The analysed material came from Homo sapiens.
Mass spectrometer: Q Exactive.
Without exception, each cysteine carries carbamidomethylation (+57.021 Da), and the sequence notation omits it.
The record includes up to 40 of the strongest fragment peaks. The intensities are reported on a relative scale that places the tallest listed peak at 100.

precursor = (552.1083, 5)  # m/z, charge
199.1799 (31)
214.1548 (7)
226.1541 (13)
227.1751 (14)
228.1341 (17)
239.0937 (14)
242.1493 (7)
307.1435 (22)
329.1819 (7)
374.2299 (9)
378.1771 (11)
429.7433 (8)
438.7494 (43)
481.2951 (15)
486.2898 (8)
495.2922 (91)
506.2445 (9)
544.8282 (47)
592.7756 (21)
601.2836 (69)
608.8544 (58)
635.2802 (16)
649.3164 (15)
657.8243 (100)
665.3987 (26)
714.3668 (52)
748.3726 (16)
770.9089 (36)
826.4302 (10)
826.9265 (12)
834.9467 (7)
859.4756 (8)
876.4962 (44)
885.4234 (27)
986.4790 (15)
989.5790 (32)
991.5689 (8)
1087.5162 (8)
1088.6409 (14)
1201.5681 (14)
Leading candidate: KPHIGLTELVQIIINTTHLEQACK
Match confidence: 99%
Alternatives: none
Modifications: only the fixed ones
Monoisotopic mass: 2755.5055 Da
Precursor mass error: -0.1 ppm
Bond coverage: 17 of 23
Species: Homo sapiens
Order not fixed by the main ion series: K1-P2, H3-T7, C23-K24
Identified fragments:
199.1799 → int. II-CO
214.1548 → int. QI-CO
226.1541 → b2
227.1751 → int. II
228.1341 → int. VQ
242.1493 → int. QI
307.1435 → y2
329.1819 → int. INT
374.2299 → b7²⁺
378.1771 → y3
429.7433 → b8-H2O²⁺
438.7494 → b8²⁺
486.2898 → b9-H2O²⁺
495.2922 → b9²⁺
506.2445 → y4
544.8282 → b10²⁺
592.7756 → y10-NH3²⁺
601.2836 → y10²⁺
608.8544 → b11²⁺
635.2802 → y5
649.3164 → y11-NH3²⁺
657.8243 → y11²⁺
665.3987 → b12²⁺
714.3668 → y12²⁺
748.3726 → y6
770.9089 → y13²⁺
826.4302 → y14-NH3²⁺
826.9265 → y14-NH3²⁺ iso1
834.9467 → y14²⁺
859.4756 → b8-NH3
876.4962 → b8
885.4234 → y7
986.4790 → y8
989.5790 → b9
1087.5162 → y9
1088.6409 → b10
1201.5681 → y10